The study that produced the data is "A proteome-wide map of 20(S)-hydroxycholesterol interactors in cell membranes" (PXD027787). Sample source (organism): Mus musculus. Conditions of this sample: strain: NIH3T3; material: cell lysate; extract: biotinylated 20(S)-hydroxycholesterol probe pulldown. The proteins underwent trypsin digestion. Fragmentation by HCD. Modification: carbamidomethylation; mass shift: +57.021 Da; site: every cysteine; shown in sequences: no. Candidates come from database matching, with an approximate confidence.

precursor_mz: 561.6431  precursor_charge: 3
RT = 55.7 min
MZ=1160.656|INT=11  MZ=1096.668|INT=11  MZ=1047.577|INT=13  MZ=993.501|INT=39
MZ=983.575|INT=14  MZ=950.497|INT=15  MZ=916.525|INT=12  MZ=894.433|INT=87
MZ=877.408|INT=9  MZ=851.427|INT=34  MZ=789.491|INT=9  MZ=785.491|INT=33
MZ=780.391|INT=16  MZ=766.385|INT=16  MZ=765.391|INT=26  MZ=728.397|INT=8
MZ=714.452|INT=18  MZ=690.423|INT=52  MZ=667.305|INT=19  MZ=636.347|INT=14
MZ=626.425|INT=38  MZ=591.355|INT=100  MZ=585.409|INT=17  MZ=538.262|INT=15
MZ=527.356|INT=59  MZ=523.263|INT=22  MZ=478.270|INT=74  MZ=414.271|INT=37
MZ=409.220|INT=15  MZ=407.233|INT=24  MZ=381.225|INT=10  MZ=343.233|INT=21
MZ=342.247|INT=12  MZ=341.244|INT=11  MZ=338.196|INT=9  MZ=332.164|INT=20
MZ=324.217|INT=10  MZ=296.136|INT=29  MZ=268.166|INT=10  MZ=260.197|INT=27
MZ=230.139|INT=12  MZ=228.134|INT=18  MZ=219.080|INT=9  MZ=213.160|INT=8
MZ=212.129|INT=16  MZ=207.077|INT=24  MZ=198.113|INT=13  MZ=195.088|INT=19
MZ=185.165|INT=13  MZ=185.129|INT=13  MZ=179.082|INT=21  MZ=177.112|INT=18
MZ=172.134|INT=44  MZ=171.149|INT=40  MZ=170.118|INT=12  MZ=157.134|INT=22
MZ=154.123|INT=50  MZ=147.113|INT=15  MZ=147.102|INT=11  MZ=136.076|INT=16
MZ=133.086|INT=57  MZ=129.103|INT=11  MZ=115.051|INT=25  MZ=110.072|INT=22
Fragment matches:
147.11  y1
260.20  y2
407.23  y3
478.27  y4
591.36  y5
690.42  y6
789.49  y7
1047.58  y9
1160.66  y10
728.40  y13++
115.05  b1
228.13  b2
523.26  b5
636.35  b6
765.39  b7
894.43  b8
993.50  b9
129.10  y1-H2O
343.23  y3-CH4SO
414.27  y4-CH4SO
527.36  y5-CH4SO
626.43  y6-CH4SO
983.58  y9-CH4SO
1096.67  y10-CH4SO
296.14  internal TGH
332.16  internal LAM[+15.9949]
409.22  internal LTGH
110.07  immonium H
Best candidate: [+43.0058]-ALTGHLEEVVLAM[+15.9949]LK
Confidence: more likely than not, 80%
Measured neutral mass: 1681.907 Da